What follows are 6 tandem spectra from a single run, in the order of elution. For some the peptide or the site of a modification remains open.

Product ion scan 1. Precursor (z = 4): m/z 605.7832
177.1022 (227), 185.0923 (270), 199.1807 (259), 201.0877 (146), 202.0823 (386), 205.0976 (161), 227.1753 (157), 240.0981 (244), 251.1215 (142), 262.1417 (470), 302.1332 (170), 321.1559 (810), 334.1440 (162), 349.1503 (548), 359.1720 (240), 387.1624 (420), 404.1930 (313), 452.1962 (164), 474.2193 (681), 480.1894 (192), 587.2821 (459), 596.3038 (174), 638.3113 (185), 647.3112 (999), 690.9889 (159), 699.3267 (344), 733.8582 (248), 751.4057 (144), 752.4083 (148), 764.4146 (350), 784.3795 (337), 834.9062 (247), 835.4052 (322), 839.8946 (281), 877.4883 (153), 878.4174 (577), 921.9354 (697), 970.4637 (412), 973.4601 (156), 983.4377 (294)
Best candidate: SGGFMPSSTGIGMHVEVRDPDDK picked at isotope +1, very strong
Molecular formula: C101H159N29O36S2
Theoretical neutral mass: 2418.0944 Da
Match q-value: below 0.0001
Assigned peaks: 647.31 -> y(18)+++ | 321.16 -> a(4) | 921.94 -> y(17)++ | 474.22 -> y(4) | 878.42 -> y(16)++ | 349.15 -> b(4) | 262.14 -> y(2) | 970.46 -> y(18)++ | 202.08 -> b(3) | 699.33 -> y(12)++ | 784.38 -> y(14)++ | 835.41 -> y(15)++ iso1 | 185.09 -> internal PS | 834.91 -> y(15)++ | 359.17 -> internal GIGM | 177.10 -> internal GF-CO | 480.19 -> b(5) | 452.20 -> a(5) | 205.10 -> internal GF | 690.99 -> y(19)+++ | 973.46 -> y(8)

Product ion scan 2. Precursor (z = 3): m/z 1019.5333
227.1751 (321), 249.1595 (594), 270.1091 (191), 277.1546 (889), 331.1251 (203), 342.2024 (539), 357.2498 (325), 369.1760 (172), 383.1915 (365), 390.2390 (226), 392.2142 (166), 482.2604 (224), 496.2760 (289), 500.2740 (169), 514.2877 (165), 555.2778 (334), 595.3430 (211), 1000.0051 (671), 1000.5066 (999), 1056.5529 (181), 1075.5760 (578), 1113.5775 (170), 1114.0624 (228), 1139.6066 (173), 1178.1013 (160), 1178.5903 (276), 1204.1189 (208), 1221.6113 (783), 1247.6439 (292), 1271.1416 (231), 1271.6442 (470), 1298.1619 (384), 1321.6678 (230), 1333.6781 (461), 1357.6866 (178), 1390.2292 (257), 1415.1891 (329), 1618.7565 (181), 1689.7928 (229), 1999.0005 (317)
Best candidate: YLIATSEQPIAAFHRDEWIAEGSLPIK picked at isotope +1, strong
Molecular formula: C141H215N35O41
Theoretical neutral mass: 3054.5815 Da
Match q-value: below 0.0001
Assigned peaks: 277.15 -> b(2) | 1221.61 -> b(21)++ | 249.16 -> a(2) | 1075.58 -> y(19)++ | 1333.68 -> y(24)++ | 1298.16 -> y(23)++ | 357.25 -> y(3) | 1247.64 -> y(22)++ | 1390.23 -> y(25)++ | 390.24 -> b(3) | 1204.12 -> y(21)++ | 1357.69 -> y(12) | 1139.61 -> y(20)++

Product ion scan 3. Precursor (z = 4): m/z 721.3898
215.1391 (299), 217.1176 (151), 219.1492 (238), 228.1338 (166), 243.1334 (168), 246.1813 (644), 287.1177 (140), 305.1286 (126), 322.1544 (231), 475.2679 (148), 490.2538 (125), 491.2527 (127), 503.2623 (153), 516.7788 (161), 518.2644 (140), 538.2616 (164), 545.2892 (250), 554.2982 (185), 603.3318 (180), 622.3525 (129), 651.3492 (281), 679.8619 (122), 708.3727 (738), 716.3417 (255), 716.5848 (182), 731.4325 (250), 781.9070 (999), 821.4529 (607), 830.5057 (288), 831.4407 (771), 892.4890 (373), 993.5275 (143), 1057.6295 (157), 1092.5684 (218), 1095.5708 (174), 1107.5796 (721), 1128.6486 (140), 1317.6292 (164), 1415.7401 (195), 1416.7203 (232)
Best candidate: ATLHDIAVATGGIVFGDDANIVKLEDVK picked at isotope +1, very strong
Molecular formula: C128H209N33O42
Theoretical neutral mass: 2880.5233 Da
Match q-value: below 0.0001
Assigned peaks: 781.91 -> y(14)++ | 831.44 -> y(15)++ | 708.37 -> y(13)++ | 1107.58 -> b(12) | 246.18 -> y(2) | 821.45 -> b(8) | 892.49 -> b(9) | 215.14 -> internal TL | 830.51 -> y(7) | 651.35 -> b(6) | 545.29 -> b(12)-H2O++ | 731.43 -> y(6) | 1415.74 -> y(13) | 554.30 -> b(12)++ | 603.33 -> y(5) | 243.13 -> internal LE | 228.13 -> internal NI | 538.26 -> b(5) | 516.78 -> b(11)-H2O++ | 1057.63 -> y(9) | 993.53 -> b(10) | 1128.65 -> y(10) | 622.35 -> y(11)++ | 490.25 -> y(4) | 679.86 -> y(12)++

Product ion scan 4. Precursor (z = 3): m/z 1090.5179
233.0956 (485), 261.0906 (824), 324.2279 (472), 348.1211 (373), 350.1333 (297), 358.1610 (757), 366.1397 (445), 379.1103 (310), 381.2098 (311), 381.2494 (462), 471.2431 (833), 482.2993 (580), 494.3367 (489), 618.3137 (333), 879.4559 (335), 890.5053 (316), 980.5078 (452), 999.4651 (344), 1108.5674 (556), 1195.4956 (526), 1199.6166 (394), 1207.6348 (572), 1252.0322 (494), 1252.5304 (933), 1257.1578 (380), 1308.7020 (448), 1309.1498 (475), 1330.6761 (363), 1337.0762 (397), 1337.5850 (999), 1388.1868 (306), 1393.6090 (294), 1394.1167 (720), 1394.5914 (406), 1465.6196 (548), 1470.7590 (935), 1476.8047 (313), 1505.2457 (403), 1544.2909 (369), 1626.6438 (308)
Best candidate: TGIPIIGIIENMSGFVC(cam)PHC(cam)SDC(cam)TNIFSK picked at isotope +2, weak
Assigned peaks: 1337.59 -> y(23)++ iso1 | 1252.53 -> y(21)++ iso1 | 1394.12 -> y(24)++ iso1 | 482.30 -> b(5) | 1465.62 -> y(12) | 1195.50 -> y(20)++ | 1252.03 -> y(21)++ | 1337.08 -> y(23)++ | 999.47 -> y(26)+++ | 381.21 -> y(3) | 1393.61 -> y(24)++

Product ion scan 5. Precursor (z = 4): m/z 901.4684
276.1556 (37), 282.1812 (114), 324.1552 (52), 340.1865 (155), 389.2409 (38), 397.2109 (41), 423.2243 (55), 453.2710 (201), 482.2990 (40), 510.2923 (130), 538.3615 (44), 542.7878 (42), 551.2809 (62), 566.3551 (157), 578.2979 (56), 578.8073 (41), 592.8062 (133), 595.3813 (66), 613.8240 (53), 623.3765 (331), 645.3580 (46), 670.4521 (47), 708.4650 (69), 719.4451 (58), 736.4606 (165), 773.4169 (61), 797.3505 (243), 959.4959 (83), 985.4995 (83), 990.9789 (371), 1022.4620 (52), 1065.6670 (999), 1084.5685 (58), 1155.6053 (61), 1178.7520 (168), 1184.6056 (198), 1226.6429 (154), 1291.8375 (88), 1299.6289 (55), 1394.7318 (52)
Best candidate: LIGDPNLDFVAAPALLPPEVQMDPQWQQQIEK picked at isotope +2, strong
Molecular formula: C164H254N40O49S
Theoretical neutral mass: 3599.8334 Da
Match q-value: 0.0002
Assigned peaks: 990.98 -> y(16)++ | 1184.61 -> y(9) | 1226.64 -> b(12) | 592.81 -> y(9)++ | 282.18 -> internal PAL | 985.50 -> b(9) | 959.50 -> y(7) | 551.28 -> internal PPEVQ | 773.42 -> y(6) | 1155.61 -> b(11) | 1084.57 -> b(10) | 423.22 -> internal PPEV | 1299.63 -> y(10) | 1394.73 -> b(14) | 324.16 -> internal PPE | 645.36 -> y(5) | 389.24 -> y(3) | 276.16 -> y(2)

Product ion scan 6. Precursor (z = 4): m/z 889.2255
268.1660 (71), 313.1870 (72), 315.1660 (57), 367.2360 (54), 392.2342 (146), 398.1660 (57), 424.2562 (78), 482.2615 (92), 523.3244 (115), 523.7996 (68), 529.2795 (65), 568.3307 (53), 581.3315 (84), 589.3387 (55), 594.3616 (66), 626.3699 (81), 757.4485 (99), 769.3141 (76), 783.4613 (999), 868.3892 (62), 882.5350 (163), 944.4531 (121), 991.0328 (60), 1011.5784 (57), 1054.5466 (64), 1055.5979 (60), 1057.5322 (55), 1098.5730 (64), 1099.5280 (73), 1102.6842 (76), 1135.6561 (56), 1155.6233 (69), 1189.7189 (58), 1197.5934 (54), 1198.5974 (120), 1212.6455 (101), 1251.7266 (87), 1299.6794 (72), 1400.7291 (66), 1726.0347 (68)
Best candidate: EASQMLNGLLASLNLP(ox)AAIEVTSGGSEVPPSILEK picked at isotope +2, moderate; EASQM(ox)LNGLLASLNLPAAIEVTSGGSEVPPSILEK picked at isotope +2, very weak
The peaks do not settle the modification site.
Assigned peaks (best match): 783.46 -> y(7) | 882.54 -> y(8) | 392.23 -> y(7)++ | 944.45 -> b(9) | 1198.60 -> b(12)-H2O iso1 | 1212.65 -> y(12) | 1299.68 -> y(13) | 1155.62 -> y(11) | 1400.73 -> y(14) | 315.17 -> internal SLN | 1011.58 -> y(9) | 398.17 -> b(4)-H2O | 1057.53 -> b(10) | 1197.59 -> b(12)-H2O

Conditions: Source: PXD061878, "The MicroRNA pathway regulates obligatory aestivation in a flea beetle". Species of origin: Psylliodes chrysocephalus. Sample details: material: whole body, adult females (pool of 4). Digestion was done with trypsin. Mass spectrometer Q Exactive, fragmentation HCD.